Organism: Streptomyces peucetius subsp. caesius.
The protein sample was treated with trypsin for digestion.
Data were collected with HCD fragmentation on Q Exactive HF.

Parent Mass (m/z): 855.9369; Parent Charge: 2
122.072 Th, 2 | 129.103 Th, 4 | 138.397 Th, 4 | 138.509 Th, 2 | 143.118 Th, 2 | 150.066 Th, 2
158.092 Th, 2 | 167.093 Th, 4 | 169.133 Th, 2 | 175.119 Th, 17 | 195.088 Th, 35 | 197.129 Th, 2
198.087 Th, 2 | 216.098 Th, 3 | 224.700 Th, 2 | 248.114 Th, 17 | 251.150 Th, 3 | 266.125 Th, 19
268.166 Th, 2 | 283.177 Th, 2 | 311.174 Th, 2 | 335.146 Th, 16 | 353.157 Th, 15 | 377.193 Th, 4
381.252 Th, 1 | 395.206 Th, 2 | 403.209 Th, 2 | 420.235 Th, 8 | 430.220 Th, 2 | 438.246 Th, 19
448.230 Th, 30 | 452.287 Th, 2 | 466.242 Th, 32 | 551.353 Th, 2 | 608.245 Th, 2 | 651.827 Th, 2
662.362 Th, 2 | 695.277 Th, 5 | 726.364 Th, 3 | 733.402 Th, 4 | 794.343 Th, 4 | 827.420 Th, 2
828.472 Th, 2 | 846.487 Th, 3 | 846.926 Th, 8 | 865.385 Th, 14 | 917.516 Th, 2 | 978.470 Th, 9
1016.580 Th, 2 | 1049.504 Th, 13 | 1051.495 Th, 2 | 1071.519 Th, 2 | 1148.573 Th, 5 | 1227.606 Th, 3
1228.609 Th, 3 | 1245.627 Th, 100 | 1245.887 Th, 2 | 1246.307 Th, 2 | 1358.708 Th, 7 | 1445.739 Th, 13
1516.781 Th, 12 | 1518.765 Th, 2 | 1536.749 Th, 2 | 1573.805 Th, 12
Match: HGASLPVAIAVSC(cam)SADR, probability 99%
Theoretical neutral mass: 1709.8519 Da
Error: +4.3 ppm
Species: Streptomyces peucetius
Assigned peaks:
175.12 → y_1
608.25 → y_5
695.28 → y_6
794.34 → y_7
865.39 → y_8
978.47 → y_9
1049.50 → y_10
1148.57 → y_11
1245.63 → y_12
1358.71 → y_13
1445.74 → y_14
1516.78 → y_15
1573.81 → y_16
195.09 → b_2
266.13 → b_3
353.16 → b_4
466.24 → b_5
662.36 → b_7
733.40 → b_8
846.49 → b_9
917.52 → b_10
1536.75 → b_16
158.09 → y_1-NH3
1227.61 → y_12-H2O
1228.61 → y_12-NH3
248.11 → b_3-H2O
335.15 → b_4-H2O
448.23 → b_5-H2O
828.47 → b_9-H2O
167.09 → a_2
438.25 → a_5
846.93 → p-H2O^2+
169.13 → int(PV-CO)
197.13 → int(PV)
198.09 → int(GAS-H2O)
216.10 → int(GAS)
268.17 → int(PVA)
381.25 → int(LPVA)
452.29 → int(PVAIA)
551.35 → int(PVAIAV)